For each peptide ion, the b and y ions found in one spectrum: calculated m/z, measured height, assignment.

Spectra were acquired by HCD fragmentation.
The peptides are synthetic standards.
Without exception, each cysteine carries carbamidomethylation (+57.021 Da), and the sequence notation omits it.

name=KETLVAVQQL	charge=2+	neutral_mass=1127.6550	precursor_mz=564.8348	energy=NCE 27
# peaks
132.102 <12> <y1>
258.145 <6> <b2>
260.160 <46> <y2>
321.695 <4> <b6++>
359.193 <5> <b3>
371.229 <12> <b7++>
388.219 <23> <y3>
435.258 <13> <b8++>
472.277 <13> <b4>
487.287 <7> <y4>
499.287 <13> <b9++>
558.325 <18> <y5>
571.345 <73> <b5>
642.382 <78> <b6>
657.393 <5> <y6>
741.451 <100> <b7>
869.509 <76> <b8>
997.568 <19> <b9>

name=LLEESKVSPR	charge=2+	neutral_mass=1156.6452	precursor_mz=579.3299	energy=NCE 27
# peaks
175.119 <4> <y1>
227.175 <57> <b2>
272.172 <12> <y2>
337.203 <4> <y6++>
356.218 <19> <b3>
359.204 <36> <y3>
401.725 <11> <y7++>
458.272 <36> <y4>
466.246 <100> <y8++>
485.261 <11> <b4>
522.788 <87> <y9++>
572.293 <8> <b5>
586.367 <22> <y5>
673.399 <48> <y6>
700.388 <7> <b6>
799.456 <13> <b7>
802.442 <41> <y7>
886.488 <5> <b8>
931.484 <85> <y8>
1044.568 <5> <y9>

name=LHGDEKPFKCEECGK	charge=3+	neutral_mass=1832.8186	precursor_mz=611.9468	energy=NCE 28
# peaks
147.113 <2> <y1>
204.134 <3> <y2>
251.150 <47> <b2>
308.172 <2> <b3>
364.165 <5> <y3>
423.199 <2> <b4>
455.691 <2> <y7++>
493.208 <2> <y4>
526.780 <4> <b9++>
552.241 <2> <b5>
577.752 <9> <y9++>
622.250 <2> <y5>
641.800 <6> <y10++>
680.336 <3> <b6>
706.321 <12> <y11++>
735.838 <2> <b12++>
763.834 <3> <y12++>
782.281 <7> <y6>
792.345 <100> <y13++>
815.853 <2> <b13++>
844.364 <2> <b14++>
860.875 <5> <y14++>
910.376 <3> <y7>
924.457 <1> <b8>
1057.444 <2> <y8>
1154.497 <9> <y9>

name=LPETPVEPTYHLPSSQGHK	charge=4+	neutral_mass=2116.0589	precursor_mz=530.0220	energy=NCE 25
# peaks
147.113 <2> <y1>
211.144 <1> <b2>
370.688 <4> <y7++>
441.234 <8> <b4>
451.230 <42> <y12+++>
495.759 <1> <y9++>
538.287 <12> <b5>
559.618 <6> <y15+++>
577.291 <5> <y10++>
593.300 <2> <y16+++>
627.815 <7> <y11++>
632.814 <4> <b11++>
637.356 <29> <b6>
668.666 <5> <y18+++>
676.341 <100> <y12++>
740.369 <14> <y7>
740.863 <11> <y13++>
766.398 <9> <b7>
838.923 <2> <y15++>
853.453 <1> <y8>
990.512 <1> <y9>

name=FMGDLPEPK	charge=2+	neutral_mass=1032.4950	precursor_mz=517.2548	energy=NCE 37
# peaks
147.113 <8> <y1>
244.166 <100> <y2>
279.116 <5> <b2>
336.138 <1> <b3>
373.208 <2> <y3>
451.165 <2> <b4>
470.261 <43> <y4>
583.345 <27> <y5>
698.372 <3> <y6>
755.393 <43> <y7>
886.434 <11> <y8>

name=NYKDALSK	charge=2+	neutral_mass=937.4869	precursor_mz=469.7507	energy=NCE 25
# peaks
147.113 <20> <y1>
234.145 <29> <y2>
278.114 <20> <b2>
331.198 <5> <y6++>
347.229 <3> <y3>
412.729 <47> <y7++>
418.266 <16> <y4>
521.235 <15> <b4>
533.293 <43> <y5>
592.273 <6> <b5>
661.388 <100> <y6>
705.357 <16> <b6>
792.389 <10> <b7>
824.451 <19> <y7>

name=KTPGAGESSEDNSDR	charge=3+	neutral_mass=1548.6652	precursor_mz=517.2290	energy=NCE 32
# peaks
175.119 <27> <y1>
230.150 <22> <b2>
290.146 <7> <y2>
377.178 <31> <y3>
411.665 <4> <y7++>
455.261 <6> <b5>
491.221 <51> <y4>
512.283 <13> <b6>
606.248 <100> <y5>
641.325 <20> <b7>
728.357 <7> <b8>
735.290 <52> <y6>
815.389 <5> <b9>
822.322 <33> <y7>
909.354 <22> <y8>

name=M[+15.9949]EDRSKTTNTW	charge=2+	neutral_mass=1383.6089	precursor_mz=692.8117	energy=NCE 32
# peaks
205.097 <38> <y1>
277.085 <14> <b2>
306.145 <100> <y2>
392.112 <12> <b3>
483.221 <22> <b8++>
497.259 <17> <y8++>
540.243 <27> <b9++>
554.773 <20> <y9++>
590.767 <49> <b10++>
763.340 <32> <b6>
864.388 <35> <b7>
965.436 <32> <b8>
1079.479 <41> <b9>

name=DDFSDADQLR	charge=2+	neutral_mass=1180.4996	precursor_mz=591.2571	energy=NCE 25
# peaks
175.119 <6> <y1>
231.061 <24> <b2>
288.203 <6> <y2>
378.130 <19> <b3>
402.696 <2> <y7++>
416.262 <8> <y3>
465.162 <10> <b4>
476.230 <36> <y8++>
531.289 <20> <y4>
580.189 <3> <b5>
602.326 <30> <y5>
651.226 <2> <b6>
717.353 <57> <y6>
766.253 <1> <b7>
804.385 <100> <y7>
951.453 <24> <y8>
1007.395 <1> <b9>

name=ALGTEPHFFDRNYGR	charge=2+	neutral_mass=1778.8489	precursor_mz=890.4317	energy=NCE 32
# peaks
175.119 <17> <y1>
185.128 <8> <b2>
232.140 <4> <y2>
242.150 <4> <b3>
343.198 <3> <b4>
395.204 <4> <y3>
509.247 <17> <y4>
654.815 <100> <y10++>
665.348 <24> <y5>
706.352 <7> <b7>
719.337 <3> <y11++>
769.860 <3> <y12++>
798.371 <11> <y13++>
853.420 <4> <b8>
854.913 <3> <y14++>
1000.489 <4> <b9>
1074.512 <3> <y8>
1115.516 <18> <b10>
1308.623 <3> <y10>
1605.745 <5> <b14>

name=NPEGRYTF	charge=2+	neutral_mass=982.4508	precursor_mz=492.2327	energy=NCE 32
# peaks
166.086 <75> <y1>
212.103 <11> <b2>
267.134 <17> <y2>
341.146 <4> <b3>
435.211 <100> <y7++>
586.298 <5> <y4>
643.320 <93> <y5>
772.362 <97> <y6>
869.415 <17> <y7>

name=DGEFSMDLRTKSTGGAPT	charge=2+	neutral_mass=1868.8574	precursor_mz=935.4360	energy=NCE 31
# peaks
173.056 <6> <b2>
217.118 <100> <y2>
288.155 <4> <y3>
302.098 <29> <b3>
449.167 <6> <b4>
536.199 <3> <b5>
544.807 <3> <y11++>
711.356 <4> <y14++>
734.840 <2> <b13++>
782.266 <2> <b7>
784.891 <5> <y15++>
827.380 <9> <b16++>
875.907 <3> <b17++>
877.923 <7> <y17++>
975.522 <4> <y10>
1051.451 <4> <b9>
1088.606 <8> <y11>
1203.633 <3> <y12>
1280.594 <6> <b11>
1334.673 <4> <y13>
1421.705 <4> <y14>
1582.717 <3> <b15>
1653.754 <11> <b16>

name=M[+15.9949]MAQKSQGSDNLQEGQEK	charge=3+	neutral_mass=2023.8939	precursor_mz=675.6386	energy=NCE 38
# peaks
147.113 <30> <y1>
276.155 <37> <y2>
279.083 <61> <b2>
350.120 <23> <b3>
404.214 <7> <y3>
461.235 <100> <y4>
478.179 <23> <b4>
540.726 <4> <b10++>
574.265 <4> <y10++>
590.278 <87> <y5>
597.748 <5> <b11++>
606.274 <4> <b5>
654.290 <4> <b12++>
693.306 <11> <b6>
718.337 <57> <y6>
774.368 <7> <y14++>
821.364 <8> <b7>
831.421 <34> <y7>
945.464 <21> <y8>
1060.491 <12> <y9>
1080.445 <7> <b10>
1147.523 <7> <y10>
1204.544 <21> <y11>
1419.635 <15> <y13>

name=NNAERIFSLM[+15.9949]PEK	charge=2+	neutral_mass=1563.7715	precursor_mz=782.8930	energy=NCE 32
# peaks
147.113 <23> <y1>
229.093 <7> <b2>
276.155 <2> <y2>
300.130 <2> <b3>
373.208 <100> <y3>
520.244 <11> <y4>
523.275 <4> <b9++>
568.810 <2> <y9++>
585.274 <4> <b5>
596.793 <4> <b10++>
698.358 <7> <b6>
720.360 <4> <y6>
845.426 <12> <b7>
867.428 <4> <y7>
932.458 <12> <b8>
980.512 <4> <y8>
1045.542 <32> <b9>
1192.578 <67> <b10>
1418.673 <4> <b12>